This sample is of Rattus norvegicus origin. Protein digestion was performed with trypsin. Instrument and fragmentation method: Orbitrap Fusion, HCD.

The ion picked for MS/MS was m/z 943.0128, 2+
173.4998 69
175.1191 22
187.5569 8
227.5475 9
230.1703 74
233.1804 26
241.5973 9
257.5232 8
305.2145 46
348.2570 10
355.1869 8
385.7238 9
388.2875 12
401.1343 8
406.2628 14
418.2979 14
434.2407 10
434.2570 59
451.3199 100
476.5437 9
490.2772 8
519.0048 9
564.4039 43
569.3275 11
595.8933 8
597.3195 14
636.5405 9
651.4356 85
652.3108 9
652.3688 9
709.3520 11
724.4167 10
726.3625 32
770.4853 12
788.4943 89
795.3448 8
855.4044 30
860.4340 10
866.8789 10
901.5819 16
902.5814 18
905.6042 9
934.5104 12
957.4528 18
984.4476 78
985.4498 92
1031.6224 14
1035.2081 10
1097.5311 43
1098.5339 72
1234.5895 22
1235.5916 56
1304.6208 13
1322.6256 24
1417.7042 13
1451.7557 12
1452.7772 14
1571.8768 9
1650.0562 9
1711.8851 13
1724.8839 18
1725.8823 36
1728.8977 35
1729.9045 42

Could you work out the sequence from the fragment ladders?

At charge 2+, a precursor m/z of 943.0128 gives a neutral mass of 1884.011 Da.

From the C-terminus, the y series, with water plus one proton (19.018) as its origin:
y1 451.3199: +432.3021 = K(+304.21)
y2 564.4039: +113.0840 = L/I
y3 651.4356: +87.0317 = S
y4 788.4943: +137.0587 = H
y5 901.5819: +113.0876 = L/I
MH+ - last y ion: 983.44 = residues left unassigned

The b ladder begins at 1.007 (a proton) and is read from the N-terminus:
b1 434.2570: +433.2497 = E with the terminal +304.21
b2 597.3195: +163.0625 = Y
b3 726.3625: +129.0430 = E
b4 855.4044: +129.0419 = E
b5 984.4476: +129.0432 = E
b6 1097.5311: +113.0835 = L/I
b7 1234.5895: +137.0584 = H
Remainder from the last b ion to MH+ minus water: 632.42 = residues left unassigned

This spectrum was matched to [TMTpro]-EYEEEIHSLK[TMTpro], which has a computed mass of 1884.013 Da. The mass differences alone cannot distinguish L from I.

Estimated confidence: 99%
Marked peaks: y1+ (451.3199), b5+ isotope (985.4498), y4+ (788.4943), y3+ (651.4356), b5+ (984.4476), b1+ (434.2570), tag ion (305.2145), y2+ (564.4039), b6+ (1097.5311), b3+ (726.3625), b4+ (855.4044), b7+ (1234.5895), y5+ isotope (902.5814), y5+ (901.5819), a1+ (406.2628), b2+ (597.3195), y4-H2O+ (770.4853), a2+ (569.3275), b8-H2O++ (652.3108)